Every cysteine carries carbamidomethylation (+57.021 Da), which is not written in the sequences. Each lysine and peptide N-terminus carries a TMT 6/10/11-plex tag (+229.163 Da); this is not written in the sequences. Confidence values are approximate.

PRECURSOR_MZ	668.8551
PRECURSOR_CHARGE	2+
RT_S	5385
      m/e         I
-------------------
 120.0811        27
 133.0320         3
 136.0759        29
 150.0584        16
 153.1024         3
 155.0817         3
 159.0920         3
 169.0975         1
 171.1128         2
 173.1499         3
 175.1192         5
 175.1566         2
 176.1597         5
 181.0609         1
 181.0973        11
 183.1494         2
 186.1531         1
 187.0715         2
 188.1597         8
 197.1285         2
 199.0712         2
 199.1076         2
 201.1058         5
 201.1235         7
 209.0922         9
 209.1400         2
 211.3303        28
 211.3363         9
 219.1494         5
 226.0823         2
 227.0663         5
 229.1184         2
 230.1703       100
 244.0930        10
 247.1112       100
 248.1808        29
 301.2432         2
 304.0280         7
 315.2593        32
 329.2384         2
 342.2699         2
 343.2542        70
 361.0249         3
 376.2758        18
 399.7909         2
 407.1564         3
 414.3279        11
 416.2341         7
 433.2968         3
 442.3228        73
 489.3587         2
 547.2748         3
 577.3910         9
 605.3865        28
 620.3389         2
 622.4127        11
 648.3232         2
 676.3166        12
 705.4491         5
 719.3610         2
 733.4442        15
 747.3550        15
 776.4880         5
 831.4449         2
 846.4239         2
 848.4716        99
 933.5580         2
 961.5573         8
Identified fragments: 150.0584 y1 | 247.1112 y2 | 343.2542 b1 | 442.3228 b2 | 605.3865 b3 | 733.4442 b4 | 848.4716 b5 | 961.5573 b6 | 831.4449 b5-NH3 | 315.2593 a1 | 414.3279 a2 | 577.3910 a3 | 705.4491 a4 | 933.5580 a6 | 201.1235 internal DI-CO | 229.1184 internal DI | 244.0930 internal QD | 407.1564 internal YQD | 136.0759 Y immonium | 230.1703 intact tag
Peptide matches:
  IVYQDIEPM (secure, 99%)
PTMs: only the fixed ones
Formula: C58[13C]4H98N11[15N]O18S
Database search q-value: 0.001
Protein match: Aldehyde oxidase 3 (Aox3, G3X982)
Position in protein: 691-699
Species: Mus musculus
Cleavage: one end was not made by the enzyme

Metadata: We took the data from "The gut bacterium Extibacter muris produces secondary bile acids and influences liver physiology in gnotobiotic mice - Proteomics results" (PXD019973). Species of origin: Mus musculus. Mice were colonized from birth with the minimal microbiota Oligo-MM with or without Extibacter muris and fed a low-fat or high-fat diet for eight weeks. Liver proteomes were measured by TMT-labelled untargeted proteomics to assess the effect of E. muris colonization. Sample conditions: material: liver. The proteins underwent trypsin digestion. Source instrument: Q Exactive HF.